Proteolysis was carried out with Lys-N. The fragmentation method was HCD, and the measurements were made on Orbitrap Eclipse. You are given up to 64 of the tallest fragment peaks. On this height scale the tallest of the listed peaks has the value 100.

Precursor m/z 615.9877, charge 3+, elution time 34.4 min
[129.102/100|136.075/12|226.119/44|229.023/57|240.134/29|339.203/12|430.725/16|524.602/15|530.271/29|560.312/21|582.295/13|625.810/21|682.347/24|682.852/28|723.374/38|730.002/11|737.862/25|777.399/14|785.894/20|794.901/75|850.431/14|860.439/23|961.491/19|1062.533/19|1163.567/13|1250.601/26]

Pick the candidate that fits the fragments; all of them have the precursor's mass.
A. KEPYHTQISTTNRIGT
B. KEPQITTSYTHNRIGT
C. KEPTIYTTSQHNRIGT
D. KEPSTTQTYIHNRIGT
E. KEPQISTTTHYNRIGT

Answer: E, KEPQISTTTHYNRIGT. Ion types: b and y; matched: 2 for A, 6 for B, 2 for C, 2 for D and 12 for E.

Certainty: very strong, 99%
Annotated peaks:
560.312,y(5)+
723.374,y(6)+
860.439,y(7)+
430.725,y(7)++
961.491,y(8)+
1062.533,y(9)+
1163.567,y(10)+
582.295,y(10)++
1250.601,y(11)+
625.810,y(11)++
682.347,y(12)++
794.901,y(14)++
530.271,y(14)+++
737.862,y(13)-NH3++
785.894,y(14)-H2O++
850.431,y(15)-H2O++
240.134,b(2)-H2O+
226.119,internal PQ
339.203,internal PQI
136.075,imm. Y
682.852,y(12)++ isotope